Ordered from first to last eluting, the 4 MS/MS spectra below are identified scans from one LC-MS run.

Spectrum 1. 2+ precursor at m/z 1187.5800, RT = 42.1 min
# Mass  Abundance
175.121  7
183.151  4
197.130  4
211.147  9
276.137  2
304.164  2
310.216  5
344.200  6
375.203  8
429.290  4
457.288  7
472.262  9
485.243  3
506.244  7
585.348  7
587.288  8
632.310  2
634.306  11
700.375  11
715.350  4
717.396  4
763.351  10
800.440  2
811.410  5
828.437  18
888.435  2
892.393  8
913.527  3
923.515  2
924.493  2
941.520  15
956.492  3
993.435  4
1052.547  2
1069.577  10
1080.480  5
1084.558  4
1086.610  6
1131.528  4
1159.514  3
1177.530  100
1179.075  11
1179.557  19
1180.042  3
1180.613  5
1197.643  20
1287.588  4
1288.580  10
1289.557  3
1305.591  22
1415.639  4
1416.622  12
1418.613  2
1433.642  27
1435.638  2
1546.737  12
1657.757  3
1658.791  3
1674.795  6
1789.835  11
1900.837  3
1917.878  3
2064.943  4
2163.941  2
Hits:
* LPVFQDQIQQPSTEEGAMAER: 0.99
Explained peaks: y11+ 1177.530; y13+ 1433.642; y12+ 1305.591; b10+ 1197.643; b7+ 828.437; b8+ 941.520; y13-NH3+ 1416.622; y14+ 1546.737; y16+ 1789.835; y6+ 634.306; parent-NH3++ 1179.075; b6+ 700.375; y7+ 763.351; b9+ 1069.577; b2+ 211.147; int. PVFQ 472.262; y3+ 375.203; int. PVFQD 587.288; y8+ 892.393; b4+ 457.288; b5+ 585.348; y4+ 506.244; y1+ 175.121; int. PVF 344.200; y15+ 1674.795; b3+ 310.216; b7-NH3+ 811.410; y10+ 1080.480; b10-NH3+ 1180.613; y9+ 993.435; a2+ 183.151; int. PVFQDQ 715.350; y12-H2O+ 1287.588; y18+ 2064.943; a4+ 429.290; y13-H2O+ 1415.639; int. PV 197.130; y17+ 1917.878; y11-H2O+ 1159.514; y15-NH3+ 1657.757; int. QDQI 485.243; a8+ 913.527; a7+ 800.440; int. FQ 276.137; b8-NH3+ 924.493; b8-H2O+ 923.515; y2+ 304.164; b9-NH3+ 1052.547

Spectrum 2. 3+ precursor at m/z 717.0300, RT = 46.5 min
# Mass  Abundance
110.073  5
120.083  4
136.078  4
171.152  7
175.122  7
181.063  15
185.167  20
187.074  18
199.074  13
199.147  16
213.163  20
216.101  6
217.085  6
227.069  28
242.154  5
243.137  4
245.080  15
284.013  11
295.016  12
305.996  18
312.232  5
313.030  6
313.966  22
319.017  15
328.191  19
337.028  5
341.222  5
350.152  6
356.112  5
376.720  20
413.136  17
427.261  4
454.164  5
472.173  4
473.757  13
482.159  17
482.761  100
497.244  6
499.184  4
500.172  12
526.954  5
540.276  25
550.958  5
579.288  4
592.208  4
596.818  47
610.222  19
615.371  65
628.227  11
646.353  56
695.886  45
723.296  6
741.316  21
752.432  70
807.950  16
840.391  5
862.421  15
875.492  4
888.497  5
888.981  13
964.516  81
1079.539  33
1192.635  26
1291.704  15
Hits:
* EDEGSQLVVLDPDHPLMVR: 0.99
Explained peaks: y8++ 482.761; y8+ 964.516; y6+ 752.432; y5+ 615.371; y11++ 646.353; y10++ 596.818; y12++ 695.886; y9+ 1079.539; b2-H2O+ 227.069; y10+ 1192.635; y9++ 540.276; b7-H2O+ 741.316; int. LV-CO 185.167; int. LV 213.163; y6++ 376.720; int. VLD 328.191; int. EG 187.074; b4-H2O+ 413.136; int. VV 199.147; y14-NH3++ 807.950; b2+ 245.080; y11+ 1291.704; y8-H2O++ 473.757; b5-H2O+ 500.172; b6-H2O+ 628.227; int. VV-CO 171.152; y1+ 175.122; int. SQ 216.101; int. PDH 350.152; a2+ 217.085; b3-H2O+ 356.112; int. LVV 312.232; b8-H2O+ 840.391; y16++ 888.497; imm H 110.073; int. QL 242.154; int. QLV 341.222; int. VVLD 427.261

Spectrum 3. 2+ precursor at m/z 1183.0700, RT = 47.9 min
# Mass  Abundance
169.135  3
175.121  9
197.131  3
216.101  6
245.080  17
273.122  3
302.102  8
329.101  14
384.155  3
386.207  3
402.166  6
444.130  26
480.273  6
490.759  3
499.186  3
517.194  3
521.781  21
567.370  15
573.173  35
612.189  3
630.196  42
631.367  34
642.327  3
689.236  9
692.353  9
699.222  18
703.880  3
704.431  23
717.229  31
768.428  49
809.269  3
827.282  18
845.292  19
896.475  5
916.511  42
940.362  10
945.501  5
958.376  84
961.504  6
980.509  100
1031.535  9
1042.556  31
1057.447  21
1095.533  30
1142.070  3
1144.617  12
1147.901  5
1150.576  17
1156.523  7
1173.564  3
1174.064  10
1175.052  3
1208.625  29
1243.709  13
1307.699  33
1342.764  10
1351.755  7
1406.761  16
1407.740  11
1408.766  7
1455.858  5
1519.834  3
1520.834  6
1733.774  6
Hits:
* EAEDEGSQLVVLDPDHPLM(+15.99)VR: 0.99
Explained peaks: y8+ 980.509; y6+ 768.428; y8-CH4SO+ 916.511; y5+ 631.367; y11+ 1307.699; y9+ 1095.533; y10+ 1208.625; y6-CH4SO+ 704.431; y12+ 1406.761; y5-CH4SO+ 567.370; y10-CH4SO+ 1144.617; y12-CH4SO+ 1342.764; y1+ 175.121; y9-CH4SO+ 1031.535; int. DEG 302.102; int. EGSQ 402.166; y13-CH4SO+ 1455.858; int. GSQL 386.207; y13+ 1519.834; int. GSQ 273.122; y12++ 703.880

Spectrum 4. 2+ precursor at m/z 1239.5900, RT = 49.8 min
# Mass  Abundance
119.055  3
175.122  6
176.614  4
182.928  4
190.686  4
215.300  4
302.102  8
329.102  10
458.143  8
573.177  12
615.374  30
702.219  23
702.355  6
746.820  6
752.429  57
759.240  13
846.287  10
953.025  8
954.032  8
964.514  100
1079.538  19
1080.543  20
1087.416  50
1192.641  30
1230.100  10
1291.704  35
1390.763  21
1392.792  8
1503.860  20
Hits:
* EEAEDEGSQLVVLDPDHPLMVR: 0.90
Explained peaks: y8+ 964.514; y6+ 752.429; y11+ 1291.704; y5+ 615.374; y10+ 1192.641; y12+ 1390.763; y9+ isotope 1080.543; y13+ 1503.860; y9+ 1079.538; int. DEG 302.102; y17++ 953.025; y1+ 175.122

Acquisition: Species of origin: Homo sapiens. The data were collected using HCD fragmentation.